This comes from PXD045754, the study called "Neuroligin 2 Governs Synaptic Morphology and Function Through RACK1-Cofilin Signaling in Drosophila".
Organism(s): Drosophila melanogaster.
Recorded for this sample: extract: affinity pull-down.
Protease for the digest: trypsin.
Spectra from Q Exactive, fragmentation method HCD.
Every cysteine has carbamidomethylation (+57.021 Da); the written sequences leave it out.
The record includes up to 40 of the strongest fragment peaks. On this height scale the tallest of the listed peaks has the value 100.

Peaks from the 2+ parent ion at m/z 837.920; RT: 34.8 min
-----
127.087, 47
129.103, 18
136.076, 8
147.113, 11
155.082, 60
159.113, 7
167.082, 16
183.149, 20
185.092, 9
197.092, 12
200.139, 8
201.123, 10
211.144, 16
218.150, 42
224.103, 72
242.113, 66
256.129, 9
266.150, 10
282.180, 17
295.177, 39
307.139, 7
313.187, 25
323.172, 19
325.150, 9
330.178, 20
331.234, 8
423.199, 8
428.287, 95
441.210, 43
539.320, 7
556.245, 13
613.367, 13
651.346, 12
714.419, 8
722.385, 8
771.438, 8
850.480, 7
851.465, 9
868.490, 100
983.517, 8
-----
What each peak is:
  147.113 y1 +K
  218.150 y2 +A
  331.234 y3 +I
  428.287 y4 +P
  613.367 y6 +GQ
  714.419 y7 +T
  771.438 y8 +G
  868.490 y9 +P
  983.517 y10 +D
  155.082 b2 +GP
  242.113 b3 +S
  129.103 y1-H2O
  200.139 y2-H2O
  201.123 y2-NH3
  539.320 y5-NH3
  850.480 y9-H2O
  851.465 y9-NH3
  224.103 b3-H2O
  323.172 b4-H2O
  127.087 a2
  167.082 internal PS-H2O
  183.149 internal PI-CO
  185.092 internal PS
  211.144 internal PI
  256.129 internal PGT
  282.180 internal PIA
  441.210 internal PGTGQ
  136.076 imm Y
Best hit: GPSVTSYDPGTGQPIAK 99%
Modifications: none
Formula: C73H115N19O26
Backbone bonds with an ion: 11 of 16
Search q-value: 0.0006
Protein's organism: Drosophila melanogaster